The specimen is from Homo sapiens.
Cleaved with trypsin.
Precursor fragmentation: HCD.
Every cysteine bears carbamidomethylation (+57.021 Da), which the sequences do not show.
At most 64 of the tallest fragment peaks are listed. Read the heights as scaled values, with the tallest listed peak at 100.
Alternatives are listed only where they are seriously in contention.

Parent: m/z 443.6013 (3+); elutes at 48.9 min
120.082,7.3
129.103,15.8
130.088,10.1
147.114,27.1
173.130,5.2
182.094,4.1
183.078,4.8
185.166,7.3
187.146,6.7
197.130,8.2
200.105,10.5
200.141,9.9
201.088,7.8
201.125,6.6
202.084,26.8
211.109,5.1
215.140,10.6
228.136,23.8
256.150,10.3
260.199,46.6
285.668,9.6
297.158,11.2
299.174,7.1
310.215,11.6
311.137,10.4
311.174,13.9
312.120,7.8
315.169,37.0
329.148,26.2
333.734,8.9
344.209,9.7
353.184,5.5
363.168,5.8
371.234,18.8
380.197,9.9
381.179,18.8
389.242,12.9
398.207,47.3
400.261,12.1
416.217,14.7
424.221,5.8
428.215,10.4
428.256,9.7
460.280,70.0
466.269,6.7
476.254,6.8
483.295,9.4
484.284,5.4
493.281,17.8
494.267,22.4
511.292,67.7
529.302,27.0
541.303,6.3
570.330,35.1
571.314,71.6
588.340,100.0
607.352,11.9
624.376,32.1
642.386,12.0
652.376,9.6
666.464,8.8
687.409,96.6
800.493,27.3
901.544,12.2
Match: ISNLTIVQAEIK
Est. probability: 99%
Next best: -
Formula: C59H105N15O19; Explained intensity: 78%; From protein: Inhibitor of nuclear factor kappa-B kinase-interacting protein (IKBIP, Q70UQ0); Position in protein: 326-337; Precursor neutral mass: 1327.782 Da; Order not shown by the fragments: I1-S2
Peaks accounted for: 147.114 y1, 260.199 y2, 389.242 y3, 460.280 y4, 588.340 y5, 687.409 y6, 344.209 y6²⁺, 800.493 y7, 901.544 y8, 201.125 b2, 315.169 b3, 428.256 b4, 529.302 b5, 642.386 b6, 129.103 y1-H2O, 130.088 y1-NH3, 371.234 y3-H2O, 570.330 y5-H2O, 571.314 y5-NH3, 285.668 y5-H2O²⁺, 297.158 b3-H2O, 511.292 b5-H2O, 624.376 b6-H2O, 173.130 a2, 400.261 a4, 183.078 internal-AE-H2O, 187.146 internal-LT-CO, 197.130 internal-LT-H2O, 200.105 internal-QA, 200.141 internal-NL-CO, 201.088 internal-AE, 202.084 internal-SN, 215.140 internal-LT, 228.136 internal-NL, 299.174 internal-VQA, 311.137 internal-QAE-H2O, 329.148 internal-QAE, 416.217 internal-SNLT, 428.215 internal-VQAE